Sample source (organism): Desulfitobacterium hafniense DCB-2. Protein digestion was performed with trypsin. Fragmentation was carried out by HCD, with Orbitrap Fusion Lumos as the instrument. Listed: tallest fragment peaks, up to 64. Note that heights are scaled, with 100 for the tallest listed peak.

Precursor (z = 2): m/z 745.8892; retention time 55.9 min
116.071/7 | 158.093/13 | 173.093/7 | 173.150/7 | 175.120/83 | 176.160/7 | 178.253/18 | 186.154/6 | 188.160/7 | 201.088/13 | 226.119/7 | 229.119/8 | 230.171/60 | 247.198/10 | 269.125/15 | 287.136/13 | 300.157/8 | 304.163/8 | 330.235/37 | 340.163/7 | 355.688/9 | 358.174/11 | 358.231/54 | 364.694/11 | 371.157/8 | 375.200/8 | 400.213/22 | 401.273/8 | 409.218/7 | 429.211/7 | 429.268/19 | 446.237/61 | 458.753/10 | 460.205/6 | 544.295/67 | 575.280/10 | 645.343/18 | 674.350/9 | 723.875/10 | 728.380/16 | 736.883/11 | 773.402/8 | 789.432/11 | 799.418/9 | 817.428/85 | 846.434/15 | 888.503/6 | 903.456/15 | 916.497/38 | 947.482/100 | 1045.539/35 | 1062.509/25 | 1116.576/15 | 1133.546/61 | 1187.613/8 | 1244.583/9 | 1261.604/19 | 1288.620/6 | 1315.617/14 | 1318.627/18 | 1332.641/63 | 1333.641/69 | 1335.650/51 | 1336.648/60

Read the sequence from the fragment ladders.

Precursor (2+) at m/z 745.8892: neutral mass 1489.764 Da.

y-ion ladder, read starting at the C-terminus, from H2O plus a proton (19.018):
y1 175.120: +156.102 = R
y2 304.163: +129.043 = E
y3 375.200: +71.037 = A
y4 446.237: +71.037 = A
y5 575.280: +129.043 = E
y6 674.350: +99.070 = V
y8 846.434: +172.084 = possibly A + T
y9 947.482: +101.048 = T
y10 1062.509: +115.027 = D
y11 1133.546: +71.037 = A
Last y ion to whole peptide (MH+): 357.23 = Q with the terminal +229.16

b ions, from the N-terminus, starting at a proton (1.007):
b1 358.231: +357.224 = Q with the terminal +229.16
b2 429.268: +71.037 = A
b3 544.295: +115.027 = D
b4 645.343: +101.048 = T
b6 817.428: +172.085 = possibly A + T
b7 916.497: +99.069 = V
b8 1045.539: +129.042 = E
b9 1116.576: +71.037 = A
b10 1187.613: +71.037 = A
Taking water and the last b ion from MH+ leaves 285.15 = possibly E + R, or V + W

That gives [+229.1629]-QADT{172.085}VEAAER; these steps do not settle the rest.

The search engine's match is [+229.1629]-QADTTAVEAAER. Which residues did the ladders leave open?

- TA: calculated 172.085, observed 172.085
Calculated mass 1489.758 Da; observed 1489.764 Da.

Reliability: high
Peak labels:
947.48: y9
817.43: b6
175.12: y1
544.30: b3
1133.55: y11
446.24: y4
230.17: whole tag
358.23: b1
916.50: b7
330.24: a1
1045.54: b8
1062.51: y10
429.27: b2
645.34: b4
728.38: b5-H2O
846.43: y8
1116.58: b9
158.09: y1-NH3
287.14: y2-NH3
201.09: int. EA
789.43: a6
358.17: y3-NH3
736.88: p-H2O²⁺
575.28: y5
799.42: b6-H2O
674.35: y6
401.27: a2
1187.61: b10
304.16: y2
229.12: int. VE
300.16: int. AVE
375.20: y3
429.21: y4-NH3
173.09: int. TA
888.50: a7